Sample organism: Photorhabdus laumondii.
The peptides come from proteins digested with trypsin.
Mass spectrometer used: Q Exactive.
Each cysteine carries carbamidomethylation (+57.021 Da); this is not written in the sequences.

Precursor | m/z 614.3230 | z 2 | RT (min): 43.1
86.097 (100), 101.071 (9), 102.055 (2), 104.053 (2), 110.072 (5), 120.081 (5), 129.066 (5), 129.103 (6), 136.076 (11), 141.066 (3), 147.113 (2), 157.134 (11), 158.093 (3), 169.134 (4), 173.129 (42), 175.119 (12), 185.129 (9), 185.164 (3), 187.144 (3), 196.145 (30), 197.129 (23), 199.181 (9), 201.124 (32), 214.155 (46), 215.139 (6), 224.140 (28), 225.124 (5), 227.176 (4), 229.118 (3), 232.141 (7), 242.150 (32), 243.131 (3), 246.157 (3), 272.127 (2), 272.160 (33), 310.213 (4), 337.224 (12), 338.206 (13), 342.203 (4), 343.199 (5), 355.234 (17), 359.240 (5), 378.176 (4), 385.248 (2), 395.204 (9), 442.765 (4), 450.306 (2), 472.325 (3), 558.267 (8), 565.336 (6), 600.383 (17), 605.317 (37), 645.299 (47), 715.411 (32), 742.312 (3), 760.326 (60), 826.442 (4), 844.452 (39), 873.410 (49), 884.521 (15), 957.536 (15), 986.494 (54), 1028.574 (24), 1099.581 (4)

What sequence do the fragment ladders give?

Neutral mass 1226.631 Da (precursor m/z 614.3230, 2+).

y ions read from the C-terminal end; the starting point is water plus a proton (19.018):
y1 175.119: +156.101 = R
y2 232.141: +57.022 = G
y3 395.204: +163.063 = Y
y4 558.267: +163.063 = Y
y5 645.299: +87.032 = S
y6 760.326: +115.027 = D
y7 873.410: +113.084 = L/I
y8 986.494: +113.084 = L/I
y9 1099.581: +113.087 = L/I
Last y ion to whole peptide (MH+): 128.06 = Q

b series, reading in from the N-terminus, initial value a proton (1.007):
b2 242.150: +241.143 = maybe L/I + Q; order not shown
b3 355.234: +113.084 = L/I

Matched to QLLLDSYYGR, 1226.630 Da calc. The steps do not tell L from I, so the letters chosen there are not shown by the ladders.

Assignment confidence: 99%
Explained peaks: 86.10 [immonium L/I], 101.07 [a1], 136.08 [immonium Y], 158.09 [y1-NH3], 175.12 [y1], 199.18 [int. LL-CO], 201.12 [int. LD-CO], 214.16 [a2], 224.14 [b2-H2O], 225.12 [b2-NH3], 227.18 [int. LL], 229.12 [int. LD], 232.14 [y2], 242.15 [b2], 337.22 [b3-H2O], 338.21 [b3-NH3], 342.20 [int. LLD], 355.23 [b3], 378.18 [y3-NH3], 395.20 [y3], 450.31 [b4-H2O], 558.27 [y4], 565.34 [b5-H2O], 605.32 [precursor-H2O^2], 645.30 [y5], 742.31 [y6-H2O], 760.33 [y6], 873.41 [y7], 986.49 [y8], 1099.58 [y9]